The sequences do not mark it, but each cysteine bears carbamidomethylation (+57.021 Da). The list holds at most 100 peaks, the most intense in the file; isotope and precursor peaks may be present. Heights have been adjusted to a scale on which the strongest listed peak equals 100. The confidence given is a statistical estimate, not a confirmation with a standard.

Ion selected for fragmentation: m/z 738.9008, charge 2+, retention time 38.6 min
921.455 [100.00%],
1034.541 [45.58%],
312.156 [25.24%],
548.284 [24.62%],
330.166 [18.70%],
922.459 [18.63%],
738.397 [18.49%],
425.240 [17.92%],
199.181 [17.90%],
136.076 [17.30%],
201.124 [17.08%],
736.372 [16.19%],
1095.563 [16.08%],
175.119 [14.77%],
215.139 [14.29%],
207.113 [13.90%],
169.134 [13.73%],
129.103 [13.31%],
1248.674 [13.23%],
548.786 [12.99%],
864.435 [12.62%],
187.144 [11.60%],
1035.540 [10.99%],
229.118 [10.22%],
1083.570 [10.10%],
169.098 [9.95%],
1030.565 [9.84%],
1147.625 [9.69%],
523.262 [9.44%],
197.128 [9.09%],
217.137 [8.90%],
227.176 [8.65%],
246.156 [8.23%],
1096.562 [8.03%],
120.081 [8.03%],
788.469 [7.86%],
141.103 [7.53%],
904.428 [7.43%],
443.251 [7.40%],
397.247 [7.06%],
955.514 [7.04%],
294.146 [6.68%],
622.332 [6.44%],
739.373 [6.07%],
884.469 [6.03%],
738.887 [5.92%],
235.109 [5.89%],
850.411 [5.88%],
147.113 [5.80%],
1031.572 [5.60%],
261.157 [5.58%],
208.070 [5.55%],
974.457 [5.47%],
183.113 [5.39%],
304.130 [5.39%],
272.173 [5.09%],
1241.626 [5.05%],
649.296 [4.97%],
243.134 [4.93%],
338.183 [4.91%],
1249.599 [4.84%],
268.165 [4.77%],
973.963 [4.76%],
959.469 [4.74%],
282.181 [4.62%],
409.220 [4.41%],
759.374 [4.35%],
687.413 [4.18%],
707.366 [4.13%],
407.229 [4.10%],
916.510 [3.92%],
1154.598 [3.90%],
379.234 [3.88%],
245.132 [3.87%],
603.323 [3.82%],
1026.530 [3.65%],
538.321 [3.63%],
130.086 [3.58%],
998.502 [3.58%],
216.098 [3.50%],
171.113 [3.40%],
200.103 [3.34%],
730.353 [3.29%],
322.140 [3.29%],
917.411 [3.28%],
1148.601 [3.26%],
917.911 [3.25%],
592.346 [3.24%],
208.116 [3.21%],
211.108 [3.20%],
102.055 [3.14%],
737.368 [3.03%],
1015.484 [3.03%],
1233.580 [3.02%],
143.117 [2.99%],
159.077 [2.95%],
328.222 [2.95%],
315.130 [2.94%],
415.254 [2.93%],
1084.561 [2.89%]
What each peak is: 175.12: y1 +R | 338.18: y2 +Y | 409.22: y3 +A | 523.26: y4 +N | 622.33: y5 +V | 736.37: y6 +N | 864.44: y7 +Q | 921.46: y8 +G | 1034.54: y9 +L | 1147.63: y10 +L | 1248.67: y11 +T | 229.12: b2 +EV | 330.17: b3 +T | 443.25: b4 +L | 904.43: y8-17 | 211.11: b2-18 | 312.16: b3-18 | 425.24: b4-18 | 538.32: b5-18 | 102.06: a1 | 201.12: a2 | 415.25: a4 | 143.12: int. LG-28 | 171.11: int. LG | 187.14: int. TL-28 | 197.13: int. TL-18 | 199.18: int. LL-28 | 207.11: int. AY-28 | 215.14: int. TL | 227.18: int. LL | 235.11: int. AY | 328.22: int. TLL | 136.08: Imm-Y | 208.12: int. AY-28 isotope | 922.46: y8 isotope | 1035.54: y9 isotope
Proposed peptide: EVTLLGQNVNAYR [99%]
Modified residues: none; Monoisotopic mass: 1475.7732 Da; Mass error: +9.3 ppm; Explained intensity: 56%; Bond coverage: 11 of 12; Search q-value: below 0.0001; Precursor neutral mass: 1475.787 Da; Stretches of unproven order: E1-V2

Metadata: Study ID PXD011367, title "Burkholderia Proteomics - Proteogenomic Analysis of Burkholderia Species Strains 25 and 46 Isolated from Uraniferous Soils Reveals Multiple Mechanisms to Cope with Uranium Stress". The sample was obtained from Burkholderia sp. H5.7(2011). The peptides come from proteins digested with trypsin. The instrument in this experiment was Q Exactive.